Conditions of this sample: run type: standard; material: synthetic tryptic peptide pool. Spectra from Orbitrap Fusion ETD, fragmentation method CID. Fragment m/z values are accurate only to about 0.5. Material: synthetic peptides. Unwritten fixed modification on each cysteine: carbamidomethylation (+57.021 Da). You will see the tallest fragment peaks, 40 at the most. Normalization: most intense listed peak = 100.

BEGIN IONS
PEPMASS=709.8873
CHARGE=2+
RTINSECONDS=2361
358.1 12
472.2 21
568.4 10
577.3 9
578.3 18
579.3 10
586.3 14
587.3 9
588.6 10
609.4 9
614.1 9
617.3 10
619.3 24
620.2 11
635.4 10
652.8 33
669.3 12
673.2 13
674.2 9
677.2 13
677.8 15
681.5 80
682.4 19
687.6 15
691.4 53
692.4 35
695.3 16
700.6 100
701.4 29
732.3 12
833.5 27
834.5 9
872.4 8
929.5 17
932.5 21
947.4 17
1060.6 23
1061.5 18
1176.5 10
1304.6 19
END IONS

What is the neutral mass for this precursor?
From (m/z − 1.00728) × 2 we get 1417.760 Da.

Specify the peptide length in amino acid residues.
It contains 13 residues.

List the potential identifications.
SGTIQVTLFNPNK
P(correct): 99%

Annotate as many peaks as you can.
y3 at 358.1 | y4 at 472.2 | y5 at 619.3 | y6 at 732.3 | y7 at 833.5 | y8 at 932.5 | y9 at 1060.6 | b6 at 586.3 | b9 at 947.4 | b10 at 1061.5 | b7-H2O at 669.3 | b9-H2O at 929.5 | precursor-H2O^2 at 700.6 | y5 iso1 at 620.2 | y7 iso1 at 834.5

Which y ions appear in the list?
y3, y4, y5, y6, y7, y8 and y9.

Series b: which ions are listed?
b6, b9 and b10.

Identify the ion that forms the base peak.
It is precursor-H2O^2 at m/z 700.6: the whole peptide after loss of water.

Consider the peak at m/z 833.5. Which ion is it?
The ion y7 accounts for m/z 833.5: the last 7 residues (TLFNPNK), charge 1+.